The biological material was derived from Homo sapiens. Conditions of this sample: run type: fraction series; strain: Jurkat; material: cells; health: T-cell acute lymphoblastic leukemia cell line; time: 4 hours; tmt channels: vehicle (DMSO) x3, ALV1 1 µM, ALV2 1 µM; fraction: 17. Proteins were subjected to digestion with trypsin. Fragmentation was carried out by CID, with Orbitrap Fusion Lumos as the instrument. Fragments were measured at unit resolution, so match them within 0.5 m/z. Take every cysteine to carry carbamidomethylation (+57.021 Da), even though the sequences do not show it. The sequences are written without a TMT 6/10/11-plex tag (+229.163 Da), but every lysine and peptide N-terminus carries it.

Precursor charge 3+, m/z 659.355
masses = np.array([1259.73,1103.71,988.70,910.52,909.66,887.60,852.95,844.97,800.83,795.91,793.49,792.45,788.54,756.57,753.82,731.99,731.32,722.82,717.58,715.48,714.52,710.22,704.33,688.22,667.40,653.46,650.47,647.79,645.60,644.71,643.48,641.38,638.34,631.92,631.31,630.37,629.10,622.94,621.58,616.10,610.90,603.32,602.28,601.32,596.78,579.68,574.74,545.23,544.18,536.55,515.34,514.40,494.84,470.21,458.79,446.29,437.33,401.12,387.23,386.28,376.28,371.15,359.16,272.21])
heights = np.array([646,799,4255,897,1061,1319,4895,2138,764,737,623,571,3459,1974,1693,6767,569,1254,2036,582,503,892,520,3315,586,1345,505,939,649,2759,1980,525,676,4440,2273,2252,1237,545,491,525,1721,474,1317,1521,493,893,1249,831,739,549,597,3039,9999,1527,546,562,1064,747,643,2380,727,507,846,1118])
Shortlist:
#1 RPCTEDTMLELLLR - 99%
Mods: only the fixed ones | Explained intensity: 47% | Protein match: Zinc finger protein Rlf (RLF, Q13129) | Position in protein: 1053-1066 | Species: Homo sapiens | Order not shown by the fragments: P2-E5, L13-R14
Marked peaks: 386.28: b1, 387.23: b1 iso1, 437.33: b5++, 494.84: y8++ or b6++, 514.40: y4, 515.34: y4 iso1, 545.23: b7++, 610.90: b8++, 643.48: y5, 653.46: precursor-H2O+++, 722.82: b10-H2O++, 731.99: b10++, 756.57: y6, 788.54: b11++, 795.91: y13++, 844.97: b12++, 887.60: y7, 988.70: y8, 1103.71: y9